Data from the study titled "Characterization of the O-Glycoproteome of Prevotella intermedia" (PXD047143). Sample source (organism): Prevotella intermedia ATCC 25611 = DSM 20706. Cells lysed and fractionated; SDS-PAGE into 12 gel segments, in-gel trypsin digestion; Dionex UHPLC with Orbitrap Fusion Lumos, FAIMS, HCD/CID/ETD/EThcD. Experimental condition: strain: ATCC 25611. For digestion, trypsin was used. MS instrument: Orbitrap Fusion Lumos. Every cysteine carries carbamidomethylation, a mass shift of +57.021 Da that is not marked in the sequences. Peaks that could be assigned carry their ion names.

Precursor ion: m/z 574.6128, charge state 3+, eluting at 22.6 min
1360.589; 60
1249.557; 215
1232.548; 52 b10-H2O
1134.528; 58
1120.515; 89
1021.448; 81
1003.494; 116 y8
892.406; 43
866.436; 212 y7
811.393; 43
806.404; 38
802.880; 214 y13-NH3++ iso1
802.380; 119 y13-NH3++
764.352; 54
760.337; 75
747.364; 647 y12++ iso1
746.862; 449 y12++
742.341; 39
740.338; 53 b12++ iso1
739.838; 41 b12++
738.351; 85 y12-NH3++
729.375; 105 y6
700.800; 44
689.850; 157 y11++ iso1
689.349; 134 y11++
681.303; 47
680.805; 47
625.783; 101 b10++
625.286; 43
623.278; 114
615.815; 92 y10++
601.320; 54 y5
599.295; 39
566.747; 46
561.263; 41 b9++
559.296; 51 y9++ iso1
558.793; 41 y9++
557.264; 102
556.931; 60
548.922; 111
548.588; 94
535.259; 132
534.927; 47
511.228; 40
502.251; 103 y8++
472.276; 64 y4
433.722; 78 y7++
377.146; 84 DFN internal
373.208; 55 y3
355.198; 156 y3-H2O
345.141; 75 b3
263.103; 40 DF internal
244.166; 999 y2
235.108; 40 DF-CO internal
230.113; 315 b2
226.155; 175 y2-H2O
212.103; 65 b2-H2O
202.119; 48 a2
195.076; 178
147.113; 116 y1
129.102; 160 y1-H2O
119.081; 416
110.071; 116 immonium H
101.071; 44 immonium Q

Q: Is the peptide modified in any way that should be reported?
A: Nope.

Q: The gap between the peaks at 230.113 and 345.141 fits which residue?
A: Difference 115.028, in line with aspartate (D) (residue mass 115.027).

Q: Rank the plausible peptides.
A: TQDFNLHHQEVEPK [confident, 99%]

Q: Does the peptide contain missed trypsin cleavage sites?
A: Missed sites: 0.

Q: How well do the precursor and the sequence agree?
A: That is an error of -0.2 ppm, since the calculated m/z is 574.6129.